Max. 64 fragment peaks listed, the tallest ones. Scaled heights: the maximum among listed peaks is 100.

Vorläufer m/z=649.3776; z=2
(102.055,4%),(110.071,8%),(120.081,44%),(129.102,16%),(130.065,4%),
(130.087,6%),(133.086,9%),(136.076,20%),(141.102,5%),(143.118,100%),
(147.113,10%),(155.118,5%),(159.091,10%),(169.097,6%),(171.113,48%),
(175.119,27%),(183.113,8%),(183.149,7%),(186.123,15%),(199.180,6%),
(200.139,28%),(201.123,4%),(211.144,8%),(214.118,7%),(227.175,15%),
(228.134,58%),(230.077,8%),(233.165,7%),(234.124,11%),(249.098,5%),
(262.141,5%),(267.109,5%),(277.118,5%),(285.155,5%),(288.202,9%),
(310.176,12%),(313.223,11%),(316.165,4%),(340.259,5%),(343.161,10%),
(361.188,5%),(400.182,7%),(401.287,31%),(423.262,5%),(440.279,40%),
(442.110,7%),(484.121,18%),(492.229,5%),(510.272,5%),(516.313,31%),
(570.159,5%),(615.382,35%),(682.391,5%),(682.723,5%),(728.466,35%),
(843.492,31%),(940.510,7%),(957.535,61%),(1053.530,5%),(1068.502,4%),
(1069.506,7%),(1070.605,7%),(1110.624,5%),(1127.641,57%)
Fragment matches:
- 175.119: y1 +R
- 288.202: y2 +L
- 401.287: y3 +I
- 516.313: y4 +D
- 615.382: y5 +V
- 728.466: y6 +L
- 843.492: y7 +D
- 957.535: y8 +N
- 1127.641: y10 +GL
- 171.113: b2 +AV
- 228.134: b3 +G
- 940.510: y8-NH3
- 1110.624: y10-NH3
- 143.118: a2
- 200.139: a3
- 199.180: int. IL-CO
- 227.175: int. IL
- 230.077: int. ND
- 285.155: int. GLN
- 343.161: int. LND
- 400.182: int. GLND
Assignment: AVGLNDLVDILR
Confidence: 99%
Molecular formula: C57H100N16O18; Calculated mass: 1296.7402 Da; Precursor error: +0.4 ppm; Cleavages seen: 10 of 11; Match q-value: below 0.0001; Source protein: LD31322p (Dmel\CG12301, Q9VUR2); Measured neutral mass: 1296.741 Da; Order not fixed by the main ion series: A1-V2

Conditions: The sample derives from Drosophila melanogaster. Proteolysis: trypsin. The mass spectrometer used was Q Exactive, with HCD as the fragmentation method.